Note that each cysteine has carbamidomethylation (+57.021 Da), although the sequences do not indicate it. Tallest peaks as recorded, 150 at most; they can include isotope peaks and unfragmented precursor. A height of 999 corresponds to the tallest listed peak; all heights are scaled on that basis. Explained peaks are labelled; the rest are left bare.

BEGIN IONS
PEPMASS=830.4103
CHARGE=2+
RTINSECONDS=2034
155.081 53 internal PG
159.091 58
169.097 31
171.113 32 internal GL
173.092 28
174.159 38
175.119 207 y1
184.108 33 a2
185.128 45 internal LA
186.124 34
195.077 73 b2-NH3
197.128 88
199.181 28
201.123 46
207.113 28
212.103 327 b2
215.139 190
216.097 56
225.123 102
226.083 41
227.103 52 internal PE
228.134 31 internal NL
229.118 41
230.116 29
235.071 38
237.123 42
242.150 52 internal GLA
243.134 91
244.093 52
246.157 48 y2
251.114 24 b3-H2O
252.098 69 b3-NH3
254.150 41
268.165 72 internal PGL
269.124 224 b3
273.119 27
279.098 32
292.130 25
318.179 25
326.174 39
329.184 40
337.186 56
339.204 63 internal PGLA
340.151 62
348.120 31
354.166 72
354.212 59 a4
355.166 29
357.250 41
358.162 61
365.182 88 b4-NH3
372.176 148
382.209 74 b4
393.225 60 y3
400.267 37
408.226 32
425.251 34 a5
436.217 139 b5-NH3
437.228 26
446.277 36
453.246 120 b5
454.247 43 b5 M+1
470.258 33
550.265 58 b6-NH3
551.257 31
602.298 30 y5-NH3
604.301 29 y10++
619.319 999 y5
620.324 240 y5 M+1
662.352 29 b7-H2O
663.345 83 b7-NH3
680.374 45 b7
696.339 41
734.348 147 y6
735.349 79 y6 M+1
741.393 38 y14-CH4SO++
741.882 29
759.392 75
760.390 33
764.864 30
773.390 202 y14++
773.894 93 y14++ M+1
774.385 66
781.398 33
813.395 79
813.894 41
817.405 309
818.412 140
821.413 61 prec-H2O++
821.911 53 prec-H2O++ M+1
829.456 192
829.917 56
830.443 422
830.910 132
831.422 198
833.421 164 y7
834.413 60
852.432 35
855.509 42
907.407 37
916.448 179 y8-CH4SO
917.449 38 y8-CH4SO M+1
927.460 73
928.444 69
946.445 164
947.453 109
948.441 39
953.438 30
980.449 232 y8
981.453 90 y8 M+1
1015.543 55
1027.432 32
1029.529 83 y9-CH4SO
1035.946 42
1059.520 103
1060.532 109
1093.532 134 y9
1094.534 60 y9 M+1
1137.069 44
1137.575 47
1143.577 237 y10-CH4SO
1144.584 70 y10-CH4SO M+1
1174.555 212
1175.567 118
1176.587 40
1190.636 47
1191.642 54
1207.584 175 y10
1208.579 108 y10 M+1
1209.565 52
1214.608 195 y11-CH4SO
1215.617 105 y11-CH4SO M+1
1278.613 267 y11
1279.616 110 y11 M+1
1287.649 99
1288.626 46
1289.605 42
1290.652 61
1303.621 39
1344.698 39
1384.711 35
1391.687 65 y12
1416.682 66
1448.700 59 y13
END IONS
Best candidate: NPGLANLM(ox)VDPEFAR
Confidence: secure, 99%
Calculated mass: 1658.8086 Da
Precursor mass error: -1.6 ppm
Explained intensity: 53%
Protein: 6-phosphogluconate dehydrogenase, decarboxylating (LOC107777046, A0A1S3YKL6)
Location: 401-415

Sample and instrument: Sample organism: Nicotiana benthamiana. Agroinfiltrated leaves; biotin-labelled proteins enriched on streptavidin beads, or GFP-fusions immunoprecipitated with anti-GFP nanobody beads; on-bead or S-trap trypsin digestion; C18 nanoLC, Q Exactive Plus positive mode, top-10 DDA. Experimental condition: material: leaf; treatment: biotin labelling; time: 30 min; extract: streptavidin enrichment of biotinylated proteins. Digestion of the proteins employed trypsin. Fragmentation was carried out by HCD.